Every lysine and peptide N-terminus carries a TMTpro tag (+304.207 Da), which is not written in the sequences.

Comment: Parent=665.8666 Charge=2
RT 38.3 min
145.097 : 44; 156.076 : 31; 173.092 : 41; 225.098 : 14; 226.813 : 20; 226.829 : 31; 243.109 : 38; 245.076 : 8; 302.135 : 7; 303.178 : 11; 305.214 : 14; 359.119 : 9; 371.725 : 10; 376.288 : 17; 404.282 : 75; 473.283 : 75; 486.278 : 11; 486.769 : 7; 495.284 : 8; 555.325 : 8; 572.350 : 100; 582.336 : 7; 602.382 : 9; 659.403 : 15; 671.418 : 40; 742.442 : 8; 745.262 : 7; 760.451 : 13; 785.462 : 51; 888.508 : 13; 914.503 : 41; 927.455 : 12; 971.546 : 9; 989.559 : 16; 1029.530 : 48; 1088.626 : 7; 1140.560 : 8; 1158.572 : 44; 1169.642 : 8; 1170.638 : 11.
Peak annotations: 156.076: y1; 225.098: y2-H2O; 243.109: y2; 305.214: whole tag; 376.288: a1; 404.282: b1; 602.382: b3; 659.403: b4; 742.442: b5-H2O; 760.451: b5; 888.508: b6; 927.455: y9; 971.546: b7-H2O; 989.559: b7; 1088.626: b8
Leading candidate: VPTGTQTVSH
Probability: 0.99
Mods: only the fixed ones
Calculated monoisotopic mass: 1329.7213 Da
Precursor mass error: -2.0 ppm
Explained intensity: 31%
Observed mass: 1329.719 Da

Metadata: Enzymatic digestion was performed using trypsin. Instrument: Orbitrap Fusion Lumos.